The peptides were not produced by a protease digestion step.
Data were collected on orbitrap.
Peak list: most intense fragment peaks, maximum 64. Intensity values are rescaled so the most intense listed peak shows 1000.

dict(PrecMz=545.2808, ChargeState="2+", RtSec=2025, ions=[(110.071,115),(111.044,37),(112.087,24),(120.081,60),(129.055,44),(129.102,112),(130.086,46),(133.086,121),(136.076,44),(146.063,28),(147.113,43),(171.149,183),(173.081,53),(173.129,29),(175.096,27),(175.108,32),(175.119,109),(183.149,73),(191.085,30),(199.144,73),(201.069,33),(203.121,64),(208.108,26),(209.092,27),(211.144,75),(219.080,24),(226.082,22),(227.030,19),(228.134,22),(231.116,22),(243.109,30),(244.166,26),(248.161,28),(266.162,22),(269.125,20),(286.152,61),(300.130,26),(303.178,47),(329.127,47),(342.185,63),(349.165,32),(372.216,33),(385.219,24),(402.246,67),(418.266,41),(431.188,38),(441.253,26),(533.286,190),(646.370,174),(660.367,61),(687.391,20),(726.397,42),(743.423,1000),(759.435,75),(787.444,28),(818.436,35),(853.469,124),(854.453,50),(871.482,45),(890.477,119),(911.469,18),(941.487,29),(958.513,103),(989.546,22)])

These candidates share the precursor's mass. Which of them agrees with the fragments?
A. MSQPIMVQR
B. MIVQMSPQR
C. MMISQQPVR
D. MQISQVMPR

MSQPIMVQR, labeled A.

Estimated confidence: 0.99
Annotated peaks: 112.087 [Imm-R-NH3]; 175.119 [y1]; 183.149 [PI-CO internal]; 191.085 [a2]; 201.069 [b2-H2O]; 203.121 [MV-CO internal]; 211.144 [PI internal]; 219.080 [b2]; 228.134 [VQ internal]; 231.116 [MV internal]; 286.152 [y2-NH3]; 303.178 [y2]; 329.127 [b3-H2O]; 342.185 [PIM internal]; 372.216 [y6++]; 385.219 [y3-NH3]; 402.246 [y3]; 441.253 [PIMV internal]; 533.286 [y4]; 646.370 [y5]; 726.397 [y6-NH3]; 743.423 [y6]; 854.453 [y7-NH3]; 871.482 [y7]; 941.487 [y8-NH3]; 958.513 [y8]